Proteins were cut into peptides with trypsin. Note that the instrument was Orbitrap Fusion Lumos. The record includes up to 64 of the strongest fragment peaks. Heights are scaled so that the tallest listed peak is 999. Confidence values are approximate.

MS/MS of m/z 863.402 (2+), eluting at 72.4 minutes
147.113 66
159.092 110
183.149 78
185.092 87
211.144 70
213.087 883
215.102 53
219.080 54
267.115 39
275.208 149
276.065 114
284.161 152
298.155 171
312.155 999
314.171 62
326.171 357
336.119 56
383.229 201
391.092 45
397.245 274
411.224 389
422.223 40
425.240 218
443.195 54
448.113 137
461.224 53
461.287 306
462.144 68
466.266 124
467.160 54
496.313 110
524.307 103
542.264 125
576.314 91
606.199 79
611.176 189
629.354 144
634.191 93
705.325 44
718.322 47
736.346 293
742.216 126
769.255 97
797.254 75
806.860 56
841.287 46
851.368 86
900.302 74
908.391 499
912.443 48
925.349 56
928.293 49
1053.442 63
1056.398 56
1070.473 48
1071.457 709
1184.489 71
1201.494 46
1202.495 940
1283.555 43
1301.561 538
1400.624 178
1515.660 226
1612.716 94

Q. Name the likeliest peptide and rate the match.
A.
- IPDVVMYGDC[Carbamidomethyl]DWKK (0.99)

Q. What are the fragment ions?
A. 147.113 (y1), 275.208 (y2), 461.287 (y3), 576.314 (y4), 736.346 (y5), 851.368 (y6), 908.391 (y7), 1071.457 (y8), 1202.495 (y9), 1301.561 (y10), 1400.624 (y11), 1515.660 (y12), 1612.716 (y13), 806.860 (y13^2), 211.144 (b2), 326.171 (b3), 425.240 (b4), 524.307 (b5), 1053.442 (y8-18), 1184.489 (y9-18), 1283.555 (y10-18), 183.149 (a2), 397.245 (a4), 496.313 (a5), 185.092 (int PD-28), 213.087 (int PD), 215.102 (int DV), 276.065 (int DC[Carbamidomethyl]), 312.155 (int PDV), 314.171 (int DVV), 336.119 (int YGD), 391.092 (int DC[Carbamidomethyl]D), 411.224 (int PDVV), 448.113 (int GDC[Carbamidomethyl]D), 462.144 (int C[Carbamidomethyl]DW), 467.160 (int MYGD), 542.264 (int PDVVM), 705.325 (int PDVVMY), 159.092 (W immonium)

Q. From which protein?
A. Cytosol aminopeptidase (g.22071, A0A1B6F9Z0, Cuerna arida), residues 195 to 208; the same sequence is also encoded elsewhere (other genes: 2).

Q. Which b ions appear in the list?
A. b2, b3, b4 and b5.